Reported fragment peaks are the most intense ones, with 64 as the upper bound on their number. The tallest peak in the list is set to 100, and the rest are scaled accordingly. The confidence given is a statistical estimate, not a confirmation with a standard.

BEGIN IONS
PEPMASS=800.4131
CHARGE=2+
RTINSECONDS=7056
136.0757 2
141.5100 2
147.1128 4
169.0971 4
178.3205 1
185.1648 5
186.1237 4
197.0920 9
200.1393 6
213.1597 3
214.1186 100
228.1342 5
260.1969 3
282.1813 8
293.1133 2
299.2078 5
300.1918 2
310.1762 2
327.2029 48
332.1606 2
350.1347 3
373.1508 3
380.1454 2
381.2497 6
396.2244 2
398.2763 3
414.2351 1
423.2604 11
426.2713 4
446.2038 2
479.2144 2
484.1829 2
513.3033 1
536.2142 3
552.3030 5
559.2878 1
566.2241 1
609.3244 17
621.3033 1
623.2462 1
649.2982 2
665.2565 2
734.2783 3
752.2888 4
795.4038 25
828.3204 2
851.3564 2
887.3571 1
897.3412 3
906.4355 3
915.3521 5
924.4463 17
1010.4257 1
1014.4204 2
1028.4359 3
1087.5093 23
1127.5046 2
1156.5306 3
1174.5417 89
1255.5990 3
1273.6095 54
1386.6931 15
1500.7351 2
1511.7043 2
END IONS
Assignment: VNIVSYEWGEYIK (probable)
Modifications: none
Calculated mass: 1598.7981 Da
Precursor error: +8.5 ppm
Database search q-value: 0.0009
Peptide ends: one end was not made by the enzyme
Peak assignments: Y immonium (136.0757), y1 (147.1128), int. IV-28 (185.1648), a2 (186.1237), b2-17 (197.0920), int. NI-28 (200.1393), int. IV (213.1597), b2 (214.1186), int. NI (228.1342), y2 (260.1969), int. IVS-18 (282.1813), int. YE (293.1133), a3 (299.2078), int. IVS (300.1918), b3-17 (310.1762), b3 (327.2029), int. GEY (350.1347), int. EWG (373.1508), int. SYE (380.1454), a4 (398.2763), int. NIVS (414.2351), y3 (423.2604), b4 (426.2713), int. VSYE (479.2144), b5 (513.3033), int. YEWG (536.2142), y4 (552.3030), int. SYEW (566.2241), y5 (609.3244), y6 (795.4038), y7-18 (906.4355), y7 (924.4463), y8 (1087.5093), y9-18 (1156.5306), y9 (1174.5417), y10-18 (1255.5990), y10 (1273.6095), y11 (1386.6931), y12 (1500.7351)

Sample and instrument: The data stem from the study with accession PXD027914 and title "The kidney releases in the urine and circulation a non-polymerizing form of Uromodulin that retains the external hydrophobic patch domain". Sample details: organism: Homo sapiens; method: Orbitrap Fusion Lumos, trypsin digest, EThcD. Cleavage enzyme: trypsin. Peptides were fragmented with HCD.